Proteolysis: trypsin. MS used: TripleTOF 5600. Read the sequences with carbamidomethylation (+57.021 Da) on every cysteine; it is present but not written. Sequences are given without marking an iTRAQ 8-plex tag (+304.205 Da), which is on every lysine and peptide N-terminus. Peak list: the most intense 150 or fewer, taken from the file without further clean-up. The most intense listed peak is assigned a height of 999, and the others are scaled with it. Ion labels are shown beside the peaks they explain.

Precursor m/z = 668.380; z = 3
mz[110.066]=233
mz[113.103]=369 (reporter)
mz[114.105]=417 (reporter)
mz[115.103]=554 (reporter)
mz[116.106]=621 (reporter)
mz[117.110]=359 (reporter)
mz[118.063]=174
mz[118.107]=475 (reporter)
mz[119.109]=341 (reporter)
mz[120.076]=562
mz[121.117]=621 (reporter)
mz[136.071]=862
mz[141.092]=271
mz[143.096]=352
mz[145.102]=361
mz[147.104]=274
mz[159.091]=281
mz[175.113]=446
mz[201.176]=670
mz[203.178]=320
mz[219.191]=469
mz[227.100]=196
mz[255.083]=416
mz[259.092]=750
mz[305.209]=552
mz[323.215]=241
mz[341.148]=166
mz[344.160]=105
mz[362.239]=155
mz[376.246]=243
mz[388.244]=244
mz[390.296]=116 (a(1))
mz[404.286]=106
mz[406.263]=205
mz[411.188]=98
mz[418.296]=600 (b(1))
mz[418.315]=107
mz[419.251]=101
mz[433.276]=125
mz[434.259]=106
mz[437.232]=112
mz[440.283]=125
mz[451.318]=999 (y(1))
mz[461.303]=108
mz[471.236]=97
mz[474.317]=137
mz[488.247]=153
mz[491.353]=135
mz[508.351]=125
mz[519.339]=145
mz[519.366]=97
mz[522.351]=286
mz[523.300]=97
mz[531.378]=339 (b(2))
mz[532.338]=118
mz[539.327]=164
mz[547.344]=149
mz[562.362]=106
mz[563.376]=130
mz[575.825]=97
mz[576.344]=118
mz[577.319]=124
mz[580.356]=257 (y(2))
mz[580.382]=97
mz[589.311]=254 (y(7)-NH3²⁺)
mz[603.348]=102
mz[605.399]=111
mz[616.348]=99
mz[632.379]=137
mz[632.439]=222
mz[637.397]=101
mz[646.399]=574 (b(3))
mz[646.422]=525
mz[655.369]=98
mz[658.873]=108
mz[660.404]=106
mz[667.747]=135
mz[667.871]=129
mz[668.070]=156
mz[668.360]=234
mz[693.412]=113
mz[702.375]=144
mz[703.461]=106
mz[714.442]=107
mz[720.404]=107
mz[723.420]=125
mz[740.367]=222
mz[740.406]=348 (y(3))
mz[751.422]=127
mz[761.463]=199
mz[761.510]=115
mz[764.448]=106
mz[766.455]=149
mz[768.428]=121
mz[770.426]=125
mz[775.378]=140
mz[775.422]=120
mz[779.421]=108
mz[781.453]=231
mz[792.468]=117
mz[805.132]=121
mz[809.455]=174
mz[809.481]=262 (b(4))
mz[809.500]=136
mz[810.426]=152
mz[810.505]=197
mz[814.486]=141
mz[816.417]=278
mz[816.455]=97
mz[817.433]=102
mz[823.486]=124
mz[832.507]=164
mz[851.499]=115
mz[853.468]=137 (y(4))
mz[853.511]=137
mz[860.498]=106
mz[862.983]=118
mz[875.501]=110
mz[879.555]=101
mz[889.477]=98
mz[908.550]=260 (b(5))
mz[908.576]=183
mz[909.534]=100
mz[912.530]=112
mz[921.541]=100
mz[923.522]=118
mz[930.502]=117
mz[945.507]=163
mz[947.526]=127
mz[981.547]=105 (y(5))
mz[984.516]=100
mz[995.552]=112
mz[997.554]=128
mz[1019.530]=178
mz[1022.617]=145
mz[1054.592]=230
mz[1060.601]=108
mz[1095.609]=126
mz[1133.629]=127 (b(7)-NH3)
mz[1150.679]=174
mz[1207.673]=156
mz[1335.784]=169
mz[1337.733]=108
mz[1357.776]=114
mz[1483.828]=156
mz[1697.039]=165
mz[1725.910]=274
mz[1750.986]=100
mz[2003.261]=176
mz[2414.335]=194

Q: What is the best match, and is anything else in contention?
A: IIDYVNQLCEK
Certainty: confident, 99%

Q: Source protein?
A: Aspartic proteinase (Ahy_B04g069480, A0A444ZCR5), residues 418 to 428 (not unique: other genes encoding it, 1).